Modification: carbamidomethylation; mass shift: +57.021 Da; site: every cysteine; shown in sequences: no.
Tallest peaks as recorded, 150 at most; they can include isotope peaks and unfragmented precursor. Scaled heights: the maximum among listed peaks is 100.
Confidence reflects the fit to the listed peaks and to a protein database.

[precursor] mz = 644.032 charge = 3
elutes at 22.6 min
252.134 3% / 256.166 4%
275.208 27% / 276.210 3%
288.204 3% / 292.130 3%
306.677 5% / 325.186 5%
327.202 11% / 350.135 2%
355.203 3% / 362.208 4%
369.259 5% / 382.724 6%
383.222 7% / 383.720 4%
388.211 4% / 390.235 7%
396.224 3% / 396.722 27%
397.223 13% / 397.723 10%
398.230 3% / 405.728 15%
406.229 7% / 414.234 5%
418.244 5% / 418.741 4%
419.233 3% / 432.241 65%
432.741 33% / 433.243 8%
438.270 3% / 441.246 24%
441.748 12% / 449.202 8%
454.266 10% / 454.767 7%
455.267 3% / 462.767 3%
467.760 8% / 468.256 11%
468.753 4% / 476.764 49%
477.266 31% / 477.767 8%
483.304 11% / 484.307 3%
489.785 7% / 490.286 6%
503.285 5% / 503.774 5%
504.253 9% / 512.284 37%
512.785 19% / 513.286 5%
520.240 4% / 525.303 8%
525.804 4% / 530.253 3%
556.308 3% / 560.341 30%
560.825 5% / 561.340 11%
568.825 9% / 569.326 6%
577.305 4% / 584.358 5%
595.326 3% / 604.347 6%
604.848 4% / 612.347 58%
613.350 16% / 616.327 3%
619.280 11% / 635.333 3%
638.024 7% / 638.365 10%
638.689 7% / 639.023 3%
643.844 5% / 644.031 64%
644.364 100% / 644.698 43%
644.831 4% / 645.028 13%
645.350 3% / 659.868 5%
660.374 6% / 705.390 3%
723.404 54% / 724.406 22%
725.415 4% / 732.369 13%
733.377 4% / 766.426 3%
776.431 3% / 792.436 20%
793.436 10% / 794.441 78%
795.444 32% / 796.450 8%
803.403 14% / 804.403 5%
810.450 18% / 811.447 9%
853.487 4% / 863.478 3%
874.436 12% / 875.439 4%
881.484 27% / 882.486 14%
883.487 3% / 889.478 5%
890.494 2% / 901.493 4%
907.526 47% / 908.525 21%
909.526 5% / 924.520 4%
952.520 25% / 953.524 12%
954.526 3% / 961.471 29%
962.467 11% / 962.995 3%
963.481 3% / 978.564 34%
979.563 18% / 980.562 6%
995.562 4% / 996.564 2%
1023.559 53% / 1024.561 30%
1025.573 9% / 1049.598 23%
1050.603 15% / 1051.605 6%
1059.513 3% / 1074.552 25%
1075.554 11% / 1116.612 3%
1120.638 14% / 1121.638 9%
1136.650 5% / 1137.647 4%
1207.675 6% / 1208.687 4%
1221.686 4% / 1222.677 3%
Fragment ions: y2 +KK at 275.208, y3 +D at 390.235, y5 +GL at 560.341, y6 +Y at 723.404, y6++ at 362.208, y7 +A at 794.441, y8 +L at 907.526, y8++ at 454.266, y9 +A at 978.564, y9++ at 489.785, y10 +A at 1049.598, y10++ at 525.303, y11 +A at 1120.638, y11++ at 560.825, y12 +T at 1221.686, y13++ +P at 659.868, b3 +RIV at 369.259, b4 +N at 483.304, b5 +E at 612.347, b5++ at 306.677, b6++ +P at 355.203, b7 +T at 810.450, b7++ at 405.728, b8 +A at 881.484, b8++ at 441.246, b9 +A at 952.520, b9++ at 476.764, b10 +A at 1023.559, b10++ at 512.284, b11 +L at 1136.650, b11++ at 568.825, b12 +A at 1207.675, b12++ at 604.347, y6-H2O at 705.390, y7-H2O at 776.431, y8-NH3 at 890.494, b5-NH3 at 595.326, b7-H2O at 792.436, b7-H2O++ at 396.722, b8-H2O at 863.478, b8-H2O++ at 432.241, b9-H2O++ at 467.760, b9-NH3++ at 468.256, b10-NH3++ at 503.774, a8 at 853.487, a10 at 995.562, parent-H2O+++ at 638.024, parent+++ at 644.031, int. AAL at 256.166, int. AYG at 292.130, int. YGLD at 449.202, y2 isotope at 276.210, b7-H2O++ isotope at 397.223, b7-H2O++ 2nd isotope at 397.723, b7++ isotope at 406.229, b8-H2O++ isotope at 432.741, b8-H2O++ 2nd isotope at 433.243, b8++ isotope at 441.748, y8++ isotope at 454.767, y8++ 2nd isotope at 455.267, b9-NH3++ isotope at 468.753, b9++ isotope at 477.266, b9++ 2nd isotope at 477.767, b4 isotope at 484.307, y9++ isotope at 490.286, b10++ isotope at 512.785, b10++ 2nd isotope at 513.286, y10++ isotope at 525.804, y5 isotope at 561.340, b11++ isotope at 569.326, b12++ isotope at 604.848, b5 isotope at 613.350, parent+++ isotope at 644.364, parent+++ 2nd isotope at 644.698, parent+++ 3rd isotope at 645.028, y13++ isotope at 660.374, y6 isotope at 724.406, y6 2nd isotope at 725.415, b7-H2O isotope at 793.436, y7 isotope at 795.444, y7 2nd isotope at 796.450, b7 isotope at 811.447, b8 isotope at 882.486, b8 2nd isotope at 883.487, y8 isotope at 908.525, y8 2nd isotope at 909.526, b9 isotope at 953.524, b9 2nd isotope at 954.526, y9 isotope at 979.563, y9 2nd isotope at 980.562, a10 isotope at 996.564, b10 isotope at 1024.561, b10 2nd isotope at 1025.573, y10 isotope at 1050.603, y10 2nd isotope at 1051.605, y11 isotope at 1121.638, b11 isotope at 1137.647, b12 isotope at 1208.687
Proposed peptide: RIVNEPTAAALAYGLDKK 0.99
Theoretical neutral mass: 1929.0684 Da
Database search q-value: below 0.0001
Protein match: Chaperone protein DnaK (dnaK, A0AAE6KSK2)
Organism: Myxococcus xanthus
Measured neutral mass: 1929.074 Da
Apparently also in the isolation window: NVLSAALDSQNR/2 at m/z 644.34, with b3 at 327.202, b4 at 414.234, y4 at 504.253, b6 at 556.308, y5 at 619.280, y6 at 732.369, y7 at 803.403, y8 at 874.436, y9 at 961.471, y10 at 1074.552

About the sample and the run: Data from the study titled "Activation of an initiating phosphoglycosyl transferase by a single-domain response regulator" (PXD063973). The sample under study is from Myxococcus xanthus DK 1622. Experimental condition: strain: DK1622 background; material: cells. Enzyme used for proteolysis: trypsin. Fragmentation: HCD; instrument: Orbitrap Exploris 480.